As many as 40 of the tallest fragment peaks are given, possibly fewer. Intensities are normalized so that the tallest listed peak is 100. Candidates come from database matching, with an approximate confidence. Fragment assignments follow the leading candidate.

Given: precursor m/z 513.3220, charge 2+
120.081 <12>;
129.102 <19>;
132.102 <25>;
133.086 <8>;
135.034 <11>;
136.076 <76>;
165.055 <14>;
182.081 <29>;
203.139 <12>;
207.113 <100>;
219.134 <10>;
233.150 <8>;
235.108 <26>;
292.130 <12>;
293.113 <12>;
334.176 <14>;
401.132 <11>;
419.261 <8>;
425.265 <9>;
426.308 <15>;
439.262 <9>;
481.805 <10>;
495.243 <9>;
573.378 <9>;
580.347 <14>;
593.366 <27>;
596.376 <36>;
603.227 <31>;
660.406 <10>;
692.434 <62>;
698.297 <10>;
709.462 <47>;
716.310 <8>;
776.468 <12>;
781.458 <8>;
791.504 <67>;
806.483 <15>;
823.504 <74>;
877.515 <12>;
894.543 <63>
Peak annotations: {"y1 +L": 132.10, "y2 +A": 203.14, "b6": 596.38, "b7 +L": 709.46, "b8 +N": 823.50, "b9 +A": 894.54, "b7-NH3": 692.43, "b8-NH3": 806.48, "b9-NH3": 877.52, "b9-NH3 2+": 439.26}
Rank 1: KPLSGLLNAL [probable]
Mass error: +1.3 ppm | Share of listed intensity explained: 37% | Cleavages seen: 4 of 9 | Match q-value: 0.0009 | Precursor neutral mass: 1024.629 Da

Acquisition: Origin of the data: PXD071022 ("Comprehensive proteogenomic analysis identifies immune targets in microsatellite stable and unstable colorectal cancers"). Species of origin: Homo sapiens. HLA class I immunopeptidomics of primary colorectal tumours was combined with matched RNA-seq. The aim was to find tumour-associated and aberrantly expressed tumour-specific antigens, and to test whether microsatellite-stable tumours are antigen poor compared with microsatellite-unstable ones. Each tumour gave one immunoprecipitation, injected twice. Conditions of this sample: material: primary tumor tissue (colon); clinical group: mucinous adenocarcinoma; extract: HLA class I peptides (W6/32 immunoprecipitation). The samples were not digested with a protease. Measurements were performed with Orbitrap Ascend as the instrument.